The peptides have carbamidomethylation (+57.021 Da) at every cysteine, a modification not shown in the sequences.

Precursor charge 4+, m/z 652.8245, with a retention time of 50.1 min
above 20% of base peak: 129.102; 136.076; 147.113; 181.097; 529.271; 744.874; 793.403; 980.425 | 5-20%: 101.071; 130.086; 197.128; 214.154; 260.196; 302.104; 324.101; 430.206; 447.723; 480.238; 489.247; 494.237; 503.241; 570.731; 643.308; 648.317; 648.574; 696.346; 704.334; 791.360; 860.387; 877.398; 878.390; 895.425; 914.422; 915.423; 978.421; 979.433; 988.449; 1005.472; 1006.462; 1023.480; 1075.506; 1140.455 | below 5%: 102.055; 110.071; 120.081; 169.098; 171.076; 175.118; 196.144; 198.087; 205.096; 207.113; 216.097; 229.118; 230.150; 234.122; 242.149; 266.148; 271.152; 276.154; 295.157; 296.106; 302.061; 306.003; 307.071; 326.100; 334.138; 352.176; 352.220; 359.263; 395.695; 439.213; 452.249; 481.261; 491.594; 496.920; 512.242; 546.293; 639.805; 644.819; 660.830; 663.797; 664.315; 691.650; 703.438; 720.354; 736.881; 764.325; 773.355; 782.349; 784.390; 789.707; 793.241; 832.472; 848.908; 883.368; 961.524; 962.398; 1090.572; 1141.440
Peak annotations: 147.113 [y1 +K]; 260.196 [y2 +I]; 359.263 [y3 +V]; 703.438 [y6 +SKE]; 352.220 [y6++]; 832.472 [y7 +E]; 961.524 [y8 +E]; 481.261 [y8++]; 1090.572 [y9 +E]; 660.830 [y11++ +TE]; 696.346 [y12++ +A]; 744.874 [y13++ +P]; 496.920 [y13+++]; 793.403 [y14++ +P]; 529.271 [y14+++]; 789.707 [y22+++]; 242.149 [b2 +QL]; 895.425 [b9]; 1023.480 [b10 +Q]; 512.242 [b10++]; 644.819 [b13++ +PPA]; 129.102 [y1-H2O]; 130.086 [y1-NH3]; 784.390 [y14-H2O++]; 848.908 [y15-NH3++]; 452.249 [b4-H2O]; 295.157 [b5-H2O++]; 704.334 [b7-NH3]; 352.176 [b7-H2O++]; 791.360 [b8-NH3]; 395.695 [b8-H2O++]; 878.390 [b9-NH3]; 439.213 [b9-H2O++]; 1005.472 [b10-H2O]; 1006.462 [b10-NH3]; 503.241 [b10-H2O++]; 988.449 [b19-NH3++]; 101.071 [a1]; 214.154 [a2]; 648.317 [precursor-H2O++++]; 648.574 [precursor-NH3++++]; 169.098 [internal PA]; 198.087 [internal SQ-H2O]; 216.097 [internal SQ]; 229.118 [internal LD]; 266.148 [internal PPA]; 102.055 [E immonium]; 110.071 [H immonium]
Possible sequences: {"QLLDHGGSSQPPATEEEESKEVIK": "99%"}
Matched intensity: 54%
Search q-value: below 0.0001
Stretches of unproven order: Q1-L2, L3-S9, T14-E15, S19-E21

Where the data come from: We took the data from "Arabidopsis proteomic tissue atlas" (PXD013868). Origin (species): Arabidopsis thaliana. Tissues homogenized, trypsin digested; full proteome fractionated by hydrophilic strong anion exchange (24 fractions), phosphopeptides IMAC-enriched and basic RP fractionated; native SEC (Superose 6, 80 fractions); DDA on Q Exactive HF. The sample: strain: Columbia-0; genotype: wild type. Proteolysis was carried out with trypsin. For these measurements the instrument was Q Exactive HF and fragmentation was done by HCD.